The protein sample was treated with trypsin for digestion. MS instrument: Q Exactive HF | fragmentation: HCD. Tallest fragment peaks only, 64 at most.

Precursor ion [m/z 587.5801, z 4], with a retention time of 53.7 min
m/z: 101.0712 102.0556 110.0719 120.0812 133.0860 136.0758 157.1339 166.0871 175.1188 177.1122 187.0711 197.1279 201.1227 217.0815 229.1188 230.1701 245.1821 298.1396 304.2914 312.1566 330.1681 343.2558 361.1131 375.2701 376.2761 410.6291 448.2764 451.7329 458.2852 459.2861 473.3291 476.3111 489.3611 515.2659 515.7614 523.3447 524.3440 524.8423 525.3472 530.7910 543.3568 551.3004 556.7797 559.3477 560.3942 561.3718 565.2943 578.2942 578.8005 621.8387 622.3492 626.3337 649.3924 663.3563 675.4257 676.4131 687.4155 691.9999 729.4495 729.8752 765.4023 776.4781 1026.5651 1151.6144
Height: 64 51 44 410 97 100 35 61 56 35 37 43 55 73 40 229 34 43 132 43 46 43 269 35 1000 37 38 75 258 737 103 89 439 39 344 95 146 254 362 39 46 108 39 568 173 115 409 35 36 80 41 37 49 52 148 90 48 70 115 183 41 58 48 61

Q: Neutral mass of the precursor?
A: 2346.291 Da, where the mass equals 4 times (m/z − 1.00728).

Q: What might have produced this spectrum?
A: (+229.16)-TAHSFEQVLTDITDAIK(+229.16)
Confidence in the match: confident
Also possible: none in contention

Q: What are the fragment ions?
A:
y1: 376.28
y2: 489.36
imm. F: 120.08
b8(2+): 565.29
b7(2+): 515.76
cleaved tag: 230.17
b11(2+): 729.88
y3: 560.39
y4: 675.43
b9(2+): 621.84
b6(2+): 451.73
int(TD): 217.08
imm. Q: 101.07
y5: 776.48
int(DI-CO): 201.12
b10-H2O(2+): 663.36
imm. E: 102.06
int(LTD): 330.17
imm. H: 110.07
int(LTD-H2O): 312.16
int(DI): 229.12
b8-NH3(2+): 556.78
int(DA): 187.07
y2(2+): 245.18

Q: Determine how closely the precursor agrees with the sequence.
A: Computed m/z 587.5782, giving +3.2 ppm error.

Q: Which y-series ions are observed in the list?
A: y1, y2, y3, y4 and y5.

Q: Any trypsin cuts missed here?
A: None.

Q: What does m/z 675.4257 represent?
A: At m/z 675.4257 the ion is y4, which denotes the last 4 residues (DAIK), charge 1+.